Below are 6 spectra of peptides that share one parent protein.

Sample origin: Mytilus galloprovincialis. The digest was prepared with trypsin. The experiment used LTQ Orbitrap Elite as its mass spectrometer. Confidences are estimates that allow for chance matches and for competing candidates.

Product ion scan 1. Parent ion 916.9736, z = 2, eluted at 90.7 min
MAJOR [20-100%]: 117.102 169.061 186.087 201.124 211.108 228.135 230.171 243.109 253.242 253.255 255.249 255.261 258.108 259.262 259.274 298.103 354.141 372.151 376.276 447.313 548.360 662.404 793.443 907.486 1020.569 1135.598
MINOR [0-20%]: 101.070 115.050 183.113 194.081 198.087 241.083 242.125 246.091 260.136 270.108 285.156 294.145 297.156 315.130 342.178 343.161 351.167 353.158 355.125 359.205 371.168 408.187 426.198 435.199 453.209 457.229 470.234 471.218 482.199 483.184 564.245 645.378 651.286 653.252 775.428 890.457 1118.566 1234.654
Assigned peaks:
376.28 y(1)
447.31 y(2)
548.36 y(3)
662.40 y(4)
793.44 y(5)
907.49 y(6)
1020.57 y(7)
1135.60 y(8)
228.14 b(2)
285.16 b(3)
342.18 b(4)
470.23 b(5)
645.38 y(4)-NH3
775.43 y(5)-H2O
890.46 y(6)-NH3
1118.57 y(8)-NH3
211.11 b(2)-NH3
453.21 b(5)-NH3
243.11 QGG internal
315.13 GQE internal
343.16 DIN internal
371.17 QGGQ internal
372.15 GGQE internal
457.23 EVDI internal
101.07 Q immonium
230.17 intact tag
Top candidate: VQGGQEVDINMNTAK(+229.16) [firm]

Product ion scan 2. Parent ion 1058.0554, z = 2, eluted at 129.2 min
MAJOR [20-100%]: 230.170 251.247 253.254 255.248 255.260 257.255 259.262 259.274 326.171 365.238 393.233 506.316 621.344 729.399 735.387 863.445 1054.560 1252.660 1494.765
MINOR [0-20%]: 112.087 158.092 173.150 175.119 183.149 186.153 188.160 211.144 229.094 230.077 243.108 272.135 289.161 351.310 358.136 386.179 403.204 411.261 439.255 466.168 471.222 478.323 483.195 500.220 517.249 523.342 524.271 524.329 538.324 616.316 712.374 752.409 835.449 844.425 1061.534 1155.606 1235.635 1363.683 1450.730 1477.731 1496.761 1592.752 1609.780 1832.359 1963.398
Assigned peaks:
175.12 y(1)
289.16 y(2)
403.20 y(3)
517.25 y(4)
616.32 y(5)
729.40 y(6)
844.43 y(7)
1054.56 y(9)
1155.61 y(10)
1252.66 y(11)
1494.77 y(13)
1609.78 y(14)
393.23 b(1)
506.32 b(2)
621.34 b(3)
735.39 b(4)
863.45 b(5)
158.09 y(1)-NH3
272.14 y(2)-NH3
386.18 y(3)-NH3
500.22 y(4)-NH3
712.37 y(6)-NH3
1235.64 y(11)-NH3
1363.68 y(12)-NH3
1477.73 y(13)-NH3
1592.75 y(14)-NH3
365.24 a(1)
478.32 a(2)
835.45 a(5)
183.15 PI-CO internal
211.14 PI internal
229.09 NN internal
230.08 N(+0.98)N internal
243.11 NQ internal
326.17 PID internal
358.14 N(+0.98)NQ internal
439.26 PIDI internal
471.22 IN(+0.98)NQ internal
524.27 PTPID internal
538.32 PIDIV internal
112.09 R-NH3 immonium
230.17 intact tag
Top candidate: (+229.16)-YIN(+0.98)NQPTPIDIVNNNR [firm]

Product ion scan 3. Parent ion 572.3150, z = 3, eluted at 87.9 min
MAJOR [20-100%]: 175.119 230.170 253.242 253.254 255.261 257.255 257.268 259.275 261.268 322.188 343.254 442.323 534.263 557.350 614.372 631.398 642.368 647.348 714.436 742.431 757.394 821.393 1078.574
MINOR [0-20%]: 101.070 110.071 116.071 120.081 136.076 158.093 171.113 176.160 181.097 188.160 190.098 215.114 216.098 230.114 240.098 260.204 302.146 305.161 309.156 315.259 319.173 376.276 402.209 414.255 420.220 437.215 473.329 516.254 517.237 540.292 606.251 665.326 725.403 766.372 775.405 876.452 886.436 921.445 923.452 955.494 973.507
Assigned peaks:
175.12 y(1)
319.17 y(3)
420.22 y(4)
534.26 y(5)
647.35 y(6)
775.41 y(7)
876.45 y(8)
973.51 y(9)
343.25 b(1)
442.32 b(2)
557.35 b(3)
614.37 b(4)
742.43 b(5)
158.09 y(1)-NH3
215.11 y(2)-NH3
302.15 y(3)-NH3
402.21 y(4)-H2O
516.25 y(5)-H2O
517.24 y(5)-NH3
757.39 y(7)-H2O
955.49 y(9)-H2O
725.40 b(5)-NH3
315.26 a(1)
714.44 a(5)
101.07 Q immonium
230.17 intact tag
Top candidate: (+229.16)-IVN(+0.98)GQPTQINTSGR [firm]

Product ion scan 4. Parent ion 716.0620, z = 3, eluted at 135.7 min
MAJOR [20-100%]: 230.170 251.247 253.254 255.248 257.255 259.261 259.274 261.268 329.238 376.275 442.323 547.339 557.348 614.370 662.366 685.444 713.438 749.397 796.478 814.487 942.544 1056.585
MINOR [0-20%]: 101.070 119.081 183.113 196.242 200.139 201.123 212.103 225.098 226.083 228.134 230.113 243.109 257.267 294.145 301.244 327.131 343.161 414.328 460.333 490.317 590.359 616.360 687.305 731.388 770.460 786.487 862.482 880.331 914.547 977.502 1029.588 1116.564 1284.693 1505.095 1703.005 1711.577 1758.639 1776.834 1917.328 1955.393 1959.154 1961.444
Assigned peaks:
376.28 y(1)
490.32 y(2)
547.34 y(3)
662.37 y(4)
749.40 y(5)
862.48 y(6)
977.50 y(7)
329.24 b(1)
442.32 b(2)
557.35 b(3)
614.37 b(4)
713.44 b(5)
814.49 b(6)
942.54 b(7)
1056.59 b(8)
1284.69 b(10)
731.39 y(5)-H2O
796.48 b(6)-H2O
301.24 a(1)
414.33 a(2)
685.44 a(5)
786.49 a(6)
914.55 a(7)
183.11 VT-H2O internal
200.14 NL-CO internal
201.12 VT internal
212.10 TQ-H2O internal
228.13 NL internal
230.11 TQ internal
243.11 QN internal
343.16 NLD internal
101.07 Q immonium
230.17 intact tag
Top candidate: (+229.16)-VLN(+0.98)GVTQNLDISN(+0.98)GNK(+229.16) [firm]

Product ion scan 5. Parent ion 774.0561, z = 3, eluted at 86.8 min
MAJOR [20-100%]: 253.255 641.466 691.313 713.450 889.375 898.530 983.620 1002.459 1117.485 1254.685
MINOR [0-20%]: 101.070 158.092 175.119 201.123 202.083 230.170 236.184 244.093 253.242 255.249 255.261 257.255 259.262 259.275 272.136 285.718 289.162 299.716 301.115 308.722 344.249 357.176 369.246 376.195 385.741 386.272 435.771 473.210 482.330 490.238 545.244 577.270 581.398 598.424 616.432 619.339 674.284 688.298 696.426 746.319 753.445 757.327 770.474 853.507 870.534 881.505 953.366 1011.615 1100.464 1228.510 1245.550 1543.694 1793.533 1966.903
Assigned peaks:
175.12 y(1)
289.16 y(2)
376.20 y(3)
490.24 y(4)
577.27 y(5)
691.31 y(6)
953.37 y(8)
386.27 b(1)
598.42 b(3)
299.72 b(3)^2
713.45 b(4)
770.47 b(5)
385.74 b(5)^2
898.53 b(6)
1011.62 b(7)
158.09 y(1)-NH3
272.14 y(2)-NH3
473.21 y(4)-NH3
674.28 y(6)-NH3
889.38 y(8)-CH4SO
1002.46 y(9)-CH4SO
1117.49 y(10)-CH4SO
1245.55 y(11)-CH4SO
482.33 b(2)-NH3
581.40 b(3)-NH3
696.43 b(4)-NH3
753.45 b(5)-NH3
881.51 b(6)-NH3
619.34 b(9)-NH3^2
870.53 a(6)
983.62 a(7)
202.08 NS internal
244.09 QD internal
301.12 N(+0.98)GQ internal
357.18 LQD internal
101.07 Q immonium
230.17 intact tag
Top candidate: (+229.16)-RIVN(+0.98)GQLQDIDM(+15.99)NSNSNR [firm]

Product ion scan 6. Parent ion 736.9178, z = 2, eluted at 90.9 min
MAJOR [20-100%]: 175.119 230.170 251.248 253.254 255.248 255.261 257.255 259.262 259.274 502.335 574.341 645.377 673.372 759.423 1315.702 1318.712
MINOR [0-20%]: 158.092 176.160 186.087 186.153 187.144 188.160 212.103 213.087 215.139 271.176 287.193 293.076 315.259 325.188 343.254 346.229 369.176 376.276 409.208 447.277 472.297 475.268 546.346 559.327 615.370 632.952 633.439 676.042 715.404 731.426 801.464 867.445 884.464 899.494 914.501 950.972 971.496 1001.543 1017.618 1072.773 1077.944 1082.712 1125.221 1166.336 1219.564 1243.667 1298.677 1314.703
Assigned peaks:
175.12 y(1)
502.34 y(4)
899.49 y(8)
287.19 b(1)
475.27 b(3)
574.34 b(4)
645.38 b(5)
759.42 b(6)
971.50 b(8)
158.09 y(1)-NH3
271.18 y(2)-NH3
346.23 a(2)
447.28 a(3)
546.35 a(4)
731.43 a(6)
230.17 intact tag
Top candidate: (+229.16)-GSTVANPDLTIR [firm]

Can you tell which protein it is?
Hemicentin (MGAL_10B047027, A0A8B6FU41).